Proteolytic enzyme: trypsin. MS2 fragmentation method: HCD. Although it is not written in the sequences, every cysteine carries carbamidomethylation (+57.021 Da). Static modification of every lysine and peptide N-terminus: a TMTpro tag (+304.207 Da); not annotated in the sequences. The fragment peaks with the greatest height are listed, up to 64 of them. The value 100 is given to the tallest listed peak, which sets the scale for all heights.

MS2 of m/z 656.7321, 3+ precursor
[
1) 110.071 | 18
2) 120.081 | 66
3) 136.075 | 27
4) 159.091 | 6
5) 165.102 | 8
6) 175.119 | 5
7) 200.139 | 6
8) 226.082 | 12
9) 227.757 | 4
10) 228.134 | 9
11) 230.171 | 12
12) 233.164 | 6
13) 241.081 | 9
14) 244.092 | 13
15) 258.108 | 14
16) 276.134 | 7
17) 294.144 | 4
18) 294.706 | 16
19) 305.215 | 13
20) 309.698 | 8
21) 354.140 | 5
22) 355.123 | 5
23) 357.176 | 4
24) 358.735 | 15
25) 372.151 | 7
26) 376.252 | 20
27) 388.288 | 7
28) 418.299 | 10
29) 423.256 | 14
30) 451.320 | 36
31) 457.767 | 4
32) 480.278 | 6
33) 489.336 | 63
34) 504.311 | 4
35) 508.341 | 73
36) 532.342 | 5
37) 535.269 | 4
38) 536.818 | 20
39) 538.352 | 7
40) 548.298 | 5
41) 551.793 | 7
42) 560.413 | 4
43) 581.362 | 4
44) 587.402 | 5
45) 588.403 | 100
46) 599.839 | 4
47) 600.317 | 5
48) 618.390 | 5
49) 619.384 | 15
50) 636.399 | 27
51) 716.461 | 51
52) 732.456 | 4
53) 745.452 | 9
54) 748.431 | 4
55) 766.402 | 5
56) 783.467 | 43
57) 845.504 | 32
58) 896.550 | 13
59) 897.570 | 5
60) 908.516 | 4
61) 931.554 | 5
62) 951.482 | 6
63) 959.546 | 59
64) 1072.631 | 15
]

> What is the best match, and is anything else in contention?
ALVQENIIFQGK - 99%

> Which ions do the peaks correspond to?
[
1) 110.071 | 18 [none]
2) 120.081 | 66 [immonium F]
3) 136.075 | 27 [none]
4) 159.091 | 6 [none]
5) 165.102 | 8 [none]
6) 175.119 | 5 [none]
7) 200.139 | 6 [internal VQ-CO]
8) 226.082 | 12 [internal EN-H2O]
9) 227.757 | 4 [none]
10) 228.134 | 9 [internal VQ]
11) 230.171 | 12 [none]
12) 233.164 | 6 [none]
13) 241.081 | 9 [none]
14) 244.092 | 13 [internal EN]
15) 258.108 | 14 [internal QE]
16) 276.134 | 7 [internal FQ]
17) 294.144 | 4 [none]
18) 294.706 | 16 [none]
19) 305.215 | 13 [intact tag]
20) 309.698 | 8 [none]
21) 354.140 | 5 [internal QEN-H2O]
22) 355.123 | 5 [none]
23) 357.176 | 4 [internal VQE]
24) 358.735 | 15 [none]
25) 372.151 | 7 [internal QEN]
26) 376.252 | 20 [b1]
27) 388.288 | 7 [none]
28) 418.299 | 10 [none]
29) 423.256 | 14 [none]
30) 451.320 | 36 [y1]
31) 457.767 | 4 [none]
32) 480.278 | 6 [none]
33) 489.336 | 63 [b2]
34) 504.311 | 4 [none]
35) 508.341 | 73 [y2]
36) 532.342 | 5 [none]
37) 535.269 | 4 [none]
38) 536.818 | 20 [none]
39) 538.352 | 7 [none]
40) 548.298 | 5 [none]
41) 551.793 | 7 [none]
42) 560.413 | 4 [a3]
43) 581.362 | 4 [none]
44) 587.402 | 5 [none]
45) 588.403 | 100 [b3]
46) 599.839 | 4 [none]
47) 600.317 | 5 [none]
48) 618.390 | 5 [y3-H2O]
49) 619.384 | 15 [none]
50) 636.399 | 27 [y3]
51) 716.461 | 51 [b4]
52) 732.456 | 4 [none]
53) 745.452 | 9 [none]
54) 748.431 | 4 [none]
55) 766.402 | 5 [none]
56) 783.467 | 43 [y4]
57) 845.504 | 32 [b5]
58) 896.550 | 13 [y5]
59) 897.570 | 5 [none]
60) 908.516 | 4 [none]
61) 931.554 | 5 [a6]
62) 951.482 | 6 [none]
63) 959.546 | 59 [b6]
64) 1072.631 | 15 [b7]
]

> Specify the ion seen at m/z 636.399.
For m/z 636.399, the assignment is y3: the last 3 residues (QGK), charge 1+.

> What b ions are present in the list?
b1, b2, b3, b4, b5, b6 and b7.